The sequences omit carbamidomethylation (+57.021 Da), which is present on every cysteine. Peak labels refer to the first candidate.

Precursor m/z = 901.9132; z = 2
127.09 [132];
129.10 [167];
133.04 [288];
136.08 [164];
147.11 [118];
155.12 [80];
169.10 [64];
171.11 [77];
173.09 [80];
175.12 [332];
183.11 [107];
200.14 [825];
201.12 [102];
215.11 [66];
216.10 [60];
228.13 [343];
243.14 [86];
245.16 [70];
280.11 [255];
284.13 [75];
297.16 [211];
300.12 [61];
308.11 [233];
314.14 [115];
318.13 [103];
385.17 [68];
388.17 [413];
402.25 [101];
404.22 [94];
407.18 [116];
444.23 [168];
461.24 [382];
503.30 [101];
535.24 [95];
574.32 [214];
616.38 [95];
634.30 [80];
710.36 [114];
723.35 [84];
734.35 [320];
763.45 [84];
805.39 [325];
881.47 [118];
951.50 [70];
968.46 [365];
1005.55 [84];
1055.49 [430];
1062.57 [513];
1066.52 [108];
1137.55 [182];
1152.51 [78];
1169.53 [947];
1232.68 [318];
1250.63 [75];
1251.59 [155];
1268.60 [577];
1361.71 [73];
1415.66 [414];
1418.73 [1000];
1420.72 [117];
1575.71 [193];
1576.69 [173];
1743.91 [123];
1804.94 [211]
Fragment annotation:
y11+	1169.53
a2+	200.14
y12+	1268.60
y10+	1055.49
y13+	1415.66
b3+	388.17
y5+	461.24
y9+	968.46
b2+	228.13
y8+	805.39
y7+	734.35
C(cam) immonium	133.04
int. CF-CO	280.11
int. CF	308.11
y6+	574.32
y14+	1575.71
y14+ M+1	1576.69
y1-H2O+	129.10
Y immonium	136.08
y1+	147.11
int. CFV	407.18
b4+	535.24
y4+	404.22
b5+	634.30
y11-NH3+	1152.51
int. LG	171.11
Ranking:
  NICFVNSYACLGGAEK (99%)
PTMs: only the fixed ones
Calculated monoisotopic mass: 1801.8127 Da
Precursor mass error: -0.5 ppm
Matched intensity: 57%
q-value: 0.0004
Precursor neutral mass: 1801.812 Da
Order not fixed by the main ion series: N1-I2, G13-E15

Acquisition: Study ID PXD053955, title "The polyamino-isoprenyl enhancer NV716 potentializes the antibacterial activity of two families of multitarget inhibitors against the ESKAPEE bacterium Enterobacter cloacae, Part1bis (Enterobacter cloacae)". The specimen is from Enterobacter cloacae. Sample conditions: strain: ATCC 23355; material: cell lysate; extract: streptavidin enrichment of click-labelled proteins. Protein digestion was performed with trypsin. Data acquired on Q Exactive Plus. Charge deconvolution was applied to those fragments whose charge was readable.